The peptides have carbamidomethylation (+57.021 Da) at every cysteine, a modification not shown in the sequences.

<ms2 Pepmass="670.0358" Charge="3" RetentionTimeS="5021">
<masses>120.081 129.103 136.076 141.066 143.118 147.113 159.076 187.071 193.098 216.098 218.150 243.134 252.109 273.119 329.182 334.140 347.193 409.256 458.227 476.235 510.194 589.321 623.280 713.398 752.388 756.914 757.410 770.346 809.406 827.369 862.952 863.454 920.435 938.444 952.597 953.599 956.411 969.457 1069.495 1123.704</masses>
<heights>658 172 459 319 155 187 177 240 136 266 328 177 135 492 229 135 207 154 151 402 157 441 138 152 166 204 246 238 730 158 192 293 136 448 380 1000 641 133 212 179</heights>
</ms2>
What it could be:
  GLLPDSPEVPADLRPIYR | 90%
Modifications: none
Molecular formula: C91H146N24O27
Calculated monoisotopic mass: 2007.0789 Da
Error: +3.3 ppm
Matched intensity: 23%
Neutral mass: 2007.086 Da
Peaks accounted for: y6^2 409.256; y12^2 713.398; y13^2 756.914; y15^2 862.952; b8 809.406; a2 143.118; Imm-Y 136.076; y13^2 M+1 757.410; y15^2 M+1 863.454
Probably co-isolated: ADFINHEEIEGYLEEAK [z=3] - y1 147.113; b2 187.071; y2 218.150; b3 334.140; y3 347.193; y4 476.235; y5 589.321; y6 752.388; b7 827.369; y8 938.444; b8 956.411; b9 1069.495

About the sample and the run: The material is from Moorella thermoacetica ATCC 39073. Recorded for this sample: strain: ATCC 39073. The protease used was trypsin. MS/MS on Orbitrap Fusion Lumos, fragmentation by HCD.